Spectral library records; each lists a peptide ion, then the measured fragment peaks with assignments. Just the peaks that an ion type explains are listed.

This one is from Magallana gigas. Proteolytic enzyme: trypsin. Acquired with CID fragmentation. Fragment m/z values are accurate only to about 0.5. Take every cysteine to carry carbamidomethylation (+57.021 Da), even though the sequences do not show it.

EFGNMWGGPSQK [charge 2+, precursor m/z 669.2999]
660.5;100 <precursor-H2O++> / 573.3;47 <y6+> / 759.4;34 <y7+> / 561.2;31 <b5-H2O+> / 747.3;14 <b6-H2O+> /
516.3;12 <y5+> / 760.4;12 <y7+ M+1> / 574.4;9 <y6+ M+1> / 890.4;8 <y8+> / 804.3;7 <b7-H2O+> /
459.3;6 <y4+> / 556.4;6 <y6-NH3+> / 1061.5;6 <y10+> / 430.3;4 <b4-H2O+> / 765.4;4 <b6+> /
579.3;4 <b5+> / 891.4;4 <y8+ M+1> / 861.4;3 <b8-H2O+> / 499.4;3 <y5-NH3+>
P(correct): 0.99

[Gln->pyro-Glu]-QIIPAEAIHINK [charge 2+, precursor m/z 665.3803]
496.9;100 <y9++> / 992.6;19 <y9+> / 656.1;15 <precursor-H2O++> / 488.1;9 <y9-H2O++> / 695.4;8 <y6+> /
824.5;8 <y7+> / 1052.6;8 <b10-NH3+> / 511.3;8 <y4+> / 553.5;7 <y10++> / 993.6;7 <y9+ M+1> /
624.4;5 <y5+> / 1051.6;4 <b10-H2O+> / 1053.6;4 <b10-NH3+ M+1> / 895.5;4 <y8+> / 1069.6;4 <b10+> /
956.5;3 <b9+>
P(correct): 0.99

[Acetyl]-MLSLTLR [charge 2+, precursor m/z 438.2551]
429.1;100 <precursor-H2O++> / 351.8;42 <y6++> / 589.4;33 <y5+> / 389.3;20 <y3+> / 702.5;20 <y6+> /
502.4;12 <y4+> / 469.3;11 <b4-H2O+> / 487.2;11 <b4+> / 287.2;11 <b2+> / 588.3;7 <b5+> /
374.2;7 <b3+> / 683.4;3 <b6-H2O+> / 590.4;3 <y5+ M+1> / 701.4;2 <b6+> / 174.0;2 <b1+> /
703.5;2 <y6+ M+1>
P(correct): 0.99